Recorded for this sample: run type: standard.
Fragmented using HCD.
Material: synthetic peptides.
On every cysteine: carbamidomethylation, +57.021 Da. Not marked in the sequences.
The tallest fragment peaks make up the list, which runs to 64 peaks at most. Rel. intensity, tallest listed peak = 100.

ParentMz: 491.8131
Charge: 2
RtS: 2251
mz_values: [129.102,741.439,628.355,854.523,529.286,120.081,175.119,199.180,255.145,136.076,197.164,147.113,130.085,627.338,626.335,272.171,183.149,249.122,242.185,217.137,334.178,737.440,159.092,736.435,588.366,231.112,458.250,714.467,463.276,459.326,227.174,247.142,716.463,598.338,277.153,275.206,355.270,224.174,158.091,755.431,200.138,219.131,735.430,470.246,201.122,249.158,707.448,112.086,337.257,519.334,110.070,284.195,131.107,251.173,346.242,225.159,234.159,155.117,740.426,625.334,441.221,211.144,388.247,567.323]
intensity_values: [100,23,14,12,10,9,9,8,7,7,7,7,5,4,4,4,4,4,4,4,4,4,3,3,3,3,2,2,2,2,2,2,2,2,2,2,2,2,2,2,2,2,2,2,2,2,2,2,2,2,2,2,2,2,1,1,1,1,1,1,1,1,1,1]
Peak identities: 175.119: y1 +R | 272.171: y2 +P | 458.250: y3 +W | 529.286: y4 +A | 628.355: y5 +V | 741.439: y6 +L | 854.523: y7 +L | 242.185: b2 +KL | 355.270: b3 +L | 158.091: y1-NH3 | 255.145: y2-NH3 | 441.221: y3-NH3 | 224.174: b2-H2O | 225.159: b2-NH3 | 337.257: b3-H2O | 284.195: internal LVA | 112.086: imm(R-NH3) | 159.092: imm(W)
Peptide: KLLVAWPR (very high, 99%)
Modified residues: none | Error: -0.7 ppm | Cleavages seen: 7 of 7 | Order not fixed by the main ion series: none